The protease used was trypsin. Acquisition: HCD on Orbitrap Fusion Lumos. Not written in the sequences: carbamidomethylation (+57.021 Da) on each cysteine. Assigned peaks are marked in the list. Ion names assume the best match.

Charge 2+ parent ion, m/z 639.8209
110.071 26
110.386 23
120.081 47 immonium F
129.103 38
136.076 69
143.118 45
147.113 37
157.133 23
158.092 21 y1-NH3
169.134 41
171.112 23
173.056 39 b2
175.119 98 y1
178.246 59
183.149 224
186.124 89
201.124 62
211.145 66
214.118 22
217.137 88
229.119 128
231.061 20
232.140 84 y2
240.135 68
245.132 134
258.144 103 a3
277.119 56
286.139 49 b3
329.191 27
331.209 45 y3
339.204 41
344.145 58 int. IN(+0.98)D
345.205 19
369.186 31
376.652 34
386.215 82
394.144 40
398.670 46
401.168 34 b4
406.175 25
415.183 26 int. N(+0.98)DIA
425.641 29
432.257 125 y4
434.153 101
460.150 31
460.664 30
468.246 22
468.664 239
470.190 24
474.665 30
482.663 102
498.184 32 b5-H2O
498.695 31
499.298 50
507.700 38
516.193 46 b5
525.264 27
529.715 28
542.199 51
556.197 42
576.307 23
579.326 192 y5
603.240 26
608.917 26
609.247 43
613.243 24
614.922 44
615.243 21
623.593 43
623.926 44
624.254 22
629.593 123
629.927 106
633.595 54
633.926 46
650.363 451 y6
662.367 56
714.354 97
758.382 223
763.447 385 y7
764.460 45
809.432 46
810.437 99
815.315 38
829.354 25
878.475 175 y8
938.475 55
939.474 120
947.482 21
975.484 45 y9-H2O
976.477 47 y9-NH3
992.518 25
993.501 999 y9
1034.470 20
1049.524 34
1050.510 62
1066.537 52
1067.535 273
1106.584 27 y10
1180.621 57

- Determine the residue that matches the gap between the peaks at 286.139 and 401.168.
  The observed gap, 115.029, agrees with the residue mass of asparagine (N) with deamidation, 115.027.

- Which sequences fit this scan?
  DGIN(+0.98)DIAFTVGR (almost certain, 99%)

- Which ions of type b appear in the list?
  b2, b3, b4 and b5.

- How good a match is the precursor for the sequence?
  The m/z calculates to 639.8199, so the error is +1.6 ppm.

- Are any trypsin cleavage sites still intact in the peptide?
  Missed sites: 0.